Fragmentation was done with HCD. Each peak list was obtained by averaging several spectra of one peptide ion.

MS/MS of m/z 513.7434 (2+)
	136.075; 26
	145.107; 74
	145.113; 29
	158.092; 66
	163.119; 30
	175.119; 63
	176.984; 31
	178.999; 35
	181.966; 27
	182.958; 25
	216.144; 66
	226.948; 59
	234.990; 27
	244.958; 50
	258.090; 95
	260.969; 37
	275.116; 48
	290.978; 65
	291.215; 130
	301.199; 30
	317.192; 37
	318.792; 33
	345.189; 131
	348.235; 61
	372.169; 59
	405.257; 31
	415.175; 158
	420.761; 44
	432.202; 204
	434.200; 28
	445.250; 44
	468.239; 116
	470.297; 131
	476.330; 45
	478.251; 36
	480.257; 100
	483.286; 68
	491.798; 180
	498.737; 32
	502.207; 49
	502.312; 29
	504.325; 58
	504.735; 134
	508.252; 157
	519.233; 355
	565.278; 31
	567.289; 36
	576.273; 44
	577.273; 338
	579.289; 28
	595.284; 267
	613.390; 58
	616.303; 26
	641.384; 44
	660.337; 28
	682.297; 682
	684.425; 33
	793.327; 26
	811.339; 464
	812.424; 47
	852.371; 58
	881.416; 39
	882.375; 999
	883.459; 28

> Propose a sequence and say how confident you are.
(itraq4)-AEYSPC(cam)R 99%

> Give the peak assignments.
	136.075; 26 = imm(Y)
	145.107; 74 = intact tag
	145.113; 29 = n/a
	158.092; 66 = y1-NH3
	163.119; 30 = n/a
	175.119; 63 = y1
	176.984; 31 = n/a
	178.999; 35 = n/a
	181.966; 27 = n/a
	182.958; 25 = n/a
	216.144; 66 = b1
	226.948; 59 = n/a
	234.990; 27 = n/a
	244.958; 50 = n/a
	258.090; 95 = int PC(cam)
	260.969; 37 = n/a
	275.116; 48 = n/a
	290.978; 65 = n/a
	291.215; 130 = n/a
	301.199; 30 = n/a
	317.192; 37 = a2
	318.792; 33 = n/a
	345.189; 131 = b2
	348.235; 61 = n/a
	372.169; 59 = n/a
	405.257; 31 = n/a
	415.175; 158 = y3-NH3
	420.761; 44 = n/a
	432.202; 204 = y3
	434.200; 28 = n/a
	445.250; 44 = n/a
	468.239; 116 = n/a
	470.297; 131 = n/a
	476.330; 45 = n/a
	478.251; 36 = n/a
	480.257; 100 = a3
	483.286; 68 = n/a
	491.798; 180 = n/a
	498.737; 32 = n/a
	502.207; 49 = y4-NH3
	502.312; 29 = n/a
	504.325; 58 = n/a
	504.735; 134 = prec-H2O++
	508.252; 157 = b3
	519.233; 355 = y4
	565.278; 31 = n/a
	567.289; 36 = a4
	576.273; 44 = n/a
	577.273; 338 = b4-H2O
	579.289; 28 = n/a
	595.284; 267 = b4
	613.390; 58 = n/a
	616.303; 26 = n/a
	641.384; 44 = n/a
	660.337; 28 = n/a
	682.297; 682 = y5
	684.425; 33 = n/a
	793.327; 26 = y6-H2O
	811.339; 464 = y6
	812.424; 47 = n/a
	852.371; 58 = b6
	881.416; 39 = n/a
	882.375; 999 = n/a
	883.459; 28 = n/a

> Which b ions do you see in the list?
b1, b2, b3, b4 and b6.

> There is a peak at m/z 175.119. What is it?
mz=175.119; ion=y1; description=the last residue (R), charge 1+

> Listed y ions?
y1, y3, y4, y5 and y6.